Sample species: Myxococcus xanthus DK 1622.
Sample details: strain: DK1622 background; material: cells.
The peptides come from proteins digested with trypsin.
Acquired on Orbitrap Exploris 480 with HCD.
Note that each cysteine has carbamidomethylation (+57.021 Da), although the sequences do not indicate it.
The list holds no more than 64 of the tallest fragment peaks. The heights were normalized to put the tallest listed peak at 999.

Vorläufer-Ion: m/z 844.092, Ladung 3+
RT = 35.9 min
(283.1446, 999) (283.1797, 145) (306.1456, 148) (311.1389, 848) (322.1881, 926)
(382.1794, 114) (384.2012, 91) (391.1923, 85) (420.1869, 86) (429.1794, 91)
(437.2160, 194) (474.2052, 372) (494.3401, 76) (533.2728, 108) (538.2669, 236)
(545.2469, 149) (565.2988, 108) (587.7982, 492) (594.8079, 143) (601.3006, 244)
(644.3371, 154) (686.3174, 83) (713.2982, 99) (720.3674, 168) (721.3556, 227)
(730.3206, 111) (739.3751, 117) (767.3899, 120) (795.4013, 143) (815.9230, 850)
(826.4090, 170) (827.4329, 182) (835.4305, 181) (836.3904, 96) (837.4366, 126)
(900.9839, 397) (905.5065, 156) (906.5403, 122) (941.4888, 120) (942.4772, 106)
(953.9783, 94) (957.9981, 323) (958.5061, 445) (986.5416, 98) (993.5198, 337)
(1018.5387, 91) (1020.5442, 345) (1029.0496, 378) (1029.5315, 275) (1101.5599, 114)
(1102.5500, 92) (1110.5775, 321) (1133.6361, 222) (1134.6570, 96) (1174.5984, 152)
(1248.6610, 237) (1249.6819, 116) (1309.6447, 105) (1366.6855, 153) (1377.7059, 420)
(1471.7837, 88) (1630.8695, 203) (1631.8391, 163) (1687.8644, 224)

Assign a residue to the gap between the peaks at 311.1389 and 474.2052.
With a residue mass of 163.0633, tyrosine (Y) matches the gap of 163.0663.

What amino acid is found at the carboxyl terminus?
R, arginine.

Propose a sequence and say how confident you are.
YFYAANLGPGVEDLDLNLKDFR
Estimated confidence: secure

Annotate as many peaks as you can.
  322.1881 y2
  437.2160 y3
  565.2988 y4
  905.5065 y7
  1020.5442 y8
  1133.6361 y9
  1248.6610 y10
  1377.7059 y11
  767.3899 y13 2+
  1630.8695 y14
  815.9230 y14 2+
  1687.8644 y15
  900.9839 y16 2+
  957.9981 y17 2+
  993.5198 y18 2+
  1029.0496 y19 2+
  1110.5775 y20 2+
  311.1389 b2
  474.2052 b3
  545.2469 b4
  730.3206 b6
  420.1869 y3-NH3
  835.4305 y15-H2O 2+
  1101.5599 y20-H2O 2+
  713.2982 b6-NH3
  283.1446 a2
  306.1456 int. YAA
  382.1794 int. FYA
  958.5061 y17 2+ isotope